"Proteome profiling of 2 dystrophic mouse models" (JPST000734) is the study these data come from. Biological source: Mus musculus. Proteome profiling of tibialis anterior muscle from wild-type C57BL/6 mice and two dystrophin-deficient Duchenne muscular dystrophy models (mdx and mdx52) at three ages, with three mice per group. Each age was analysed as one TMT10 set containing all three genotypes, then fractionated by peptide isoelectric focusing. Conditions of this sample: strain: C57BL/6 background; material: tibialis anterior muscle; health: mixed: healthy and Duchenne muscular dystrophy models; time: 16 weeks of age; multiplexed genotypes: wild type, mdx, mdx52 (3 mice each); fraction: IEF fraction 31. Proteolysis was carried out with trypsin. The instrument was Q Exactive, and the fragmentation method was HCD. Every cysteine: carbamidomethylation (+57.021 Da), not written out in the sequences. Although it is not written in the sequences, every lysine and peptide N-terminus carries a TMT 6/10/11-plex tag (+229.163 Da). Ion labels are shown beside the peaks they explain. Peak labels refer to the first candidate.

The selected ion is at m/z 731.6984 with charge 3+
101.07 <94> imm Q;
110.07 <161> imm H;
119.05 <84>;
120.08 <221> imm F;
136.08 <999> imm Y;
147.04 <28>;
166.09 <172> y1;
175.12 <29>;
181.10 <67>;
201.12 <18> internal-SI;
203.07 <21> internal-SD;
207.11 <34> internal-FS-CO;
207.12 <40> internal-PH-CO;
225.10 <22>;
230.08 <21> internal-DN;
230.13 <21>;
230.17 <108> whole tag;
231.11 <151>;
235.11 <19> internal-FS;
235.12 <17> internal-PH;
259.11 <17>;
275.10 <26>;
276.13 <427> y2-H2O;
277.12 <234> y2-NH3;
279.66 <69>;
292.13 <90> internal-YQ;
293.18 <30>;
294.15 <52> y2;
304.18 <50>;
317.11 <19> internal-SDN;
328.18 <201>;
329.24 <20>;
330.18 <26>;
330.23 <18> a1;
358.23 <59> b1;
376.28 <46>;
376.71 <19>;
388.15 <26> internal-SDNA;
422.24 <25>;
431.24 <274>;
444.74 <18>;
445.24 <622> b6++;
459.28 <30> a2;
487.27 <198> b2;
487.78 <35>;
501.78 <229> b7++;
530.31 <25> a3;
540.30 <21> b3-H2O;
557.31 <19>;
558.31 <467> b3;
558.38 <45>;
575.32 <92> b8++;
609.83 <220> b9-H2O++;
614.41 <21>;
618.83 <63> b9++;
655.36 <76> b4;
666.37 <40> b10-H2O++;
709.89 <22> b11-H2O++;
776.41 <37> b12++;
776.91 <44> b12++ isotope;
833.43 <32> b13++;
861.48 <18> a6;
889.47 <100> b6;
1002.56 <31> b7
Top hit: QEAPPHIFSISDNAYQF
How sure: 99%
Other contenders: n/a
Modifications: only the fixed ones; Calculated monoisotopic mass: 2192.0741 Da; Bonds covered: 12 of 16; Termini: one end was not made by the enzyme; Order not fixed by the main ion series: P5-H6, I10-D12, A14-Y15